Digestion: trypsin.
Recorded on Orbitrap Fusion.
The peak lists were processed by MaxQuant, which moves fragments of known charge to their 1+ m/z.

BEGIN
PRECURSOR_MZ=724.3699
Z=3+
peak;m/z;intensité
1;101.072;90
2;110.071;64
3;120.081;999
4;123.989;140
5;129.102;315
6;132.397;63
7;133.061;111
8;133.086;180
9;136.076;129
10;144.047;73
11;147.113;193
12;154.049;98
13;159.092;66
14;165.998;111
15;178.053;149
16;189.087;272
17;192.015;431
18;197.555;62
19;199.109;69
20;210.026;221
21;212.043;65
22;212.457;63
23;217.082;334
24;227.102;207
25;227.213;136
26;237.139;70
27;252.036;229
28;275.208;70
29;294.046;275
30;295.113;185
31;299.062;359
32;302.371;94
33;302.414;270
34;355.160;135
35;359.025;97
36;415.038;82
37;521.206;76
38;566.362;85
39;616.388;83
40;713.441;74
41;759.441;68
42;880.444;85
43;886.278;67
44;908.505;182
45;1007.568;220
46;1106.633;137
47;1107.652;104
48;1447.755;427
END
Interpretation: SEFM[Oxidation]TPEQVVVEYVELKK
Probability: 90%
Mods: oxidation on M4
Elemental formula: C98H155N21O32S
Error: +0.5 ppm
Explained intensity: 38%
Backbone bonds with an ion: 6 of 17
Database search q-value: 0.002
Order not shown by the fragments: S1-E2, F3-V9, E12-L16
Peak labels: 101.072 = immonium Q, 120.081 = immonium F, 129.102 = y1-H2O, 136.076 = immonium Y, 147.113 = y1, 189.087 = a2, 217.082 = b2, 275.208 = y2, 355.160 = internal PEQ, 908.505 = y7, 1007.568 = y8, 1106.633 = y9